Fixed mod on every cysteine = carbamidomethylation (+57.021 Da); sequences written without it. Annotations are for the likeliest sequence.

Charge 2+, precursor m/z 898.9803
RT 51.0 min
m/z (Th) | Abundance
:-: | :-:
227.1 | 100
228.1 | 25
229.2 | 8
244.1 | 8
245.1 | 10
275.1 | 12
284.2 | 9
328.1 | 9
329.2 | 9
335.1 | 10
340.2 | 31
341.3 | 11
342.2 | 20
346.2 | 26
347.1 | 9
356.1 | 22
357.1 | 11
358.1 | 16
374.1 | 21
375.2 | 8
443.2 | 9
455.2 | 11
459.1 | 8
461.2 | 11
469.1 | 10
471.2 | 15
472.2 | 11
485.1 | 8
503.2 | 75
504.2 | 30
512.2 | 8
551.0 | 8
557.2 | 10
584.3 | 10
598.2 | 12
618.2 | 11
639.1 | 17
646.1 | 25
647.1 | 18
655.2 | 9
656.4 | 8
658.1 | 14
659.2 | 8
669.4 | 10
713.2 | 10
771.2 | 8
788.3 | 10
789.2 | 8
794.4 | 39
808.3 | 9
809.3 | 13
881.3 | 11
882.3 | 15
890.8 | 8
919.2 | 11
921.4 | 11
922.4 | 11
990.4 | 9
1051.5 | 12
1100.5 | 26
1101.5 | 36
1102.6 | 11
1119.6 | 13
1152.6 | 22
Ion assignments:
| m/z | ion |
|---|---|
| 335.1 | y3 +GMK |
| 503.2 | y5 +PA |
| 618.2 | y6 +D |
| 788.3 | y8 +GL |
| 1100.5 | y11 +PTN |
| 551.0 | y11²⁺ |
| 227.1 | b2 +LL |
| 340.2 | b3 +I |
| 794.4 | b7 |
| 485.1 | y5-H2O |
| 669.4 | a6 |
| 504.2 | y5 M+1 |
Call: LLILDEPTNGLDPAGMK (confidence 99%)
PTMs: none
Chemical formula: C79H133N19O26S
Calculated mass: 1795.9390 Da
Precursor error: +3.9 ppm
Share of listed intensity explained: 35%
Backbone bonds with an ion: 8 of 16
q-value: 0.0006
Protein match: Uncharacterized ABC transporter ATP-binding protein YdbJ (ydbJ, P96605)
Protein's organism: Bacillus subtilis
Order not fixed by the main ion series: L4-E6, T8-N9, G10-L11, P13-A14, G15-K17

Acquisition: Sample from Bacillus subtilis subsp. subtilis NCIB 3610 = ATCC 6051 = DSM 10. Experimental condition: strain: NCIB 3610; material: pellicle biofilm cells; time: 28 h. The proteins underwent trypsin digestion. Dissociation method: HCD. Fragment tolerance: 0.5 m/z.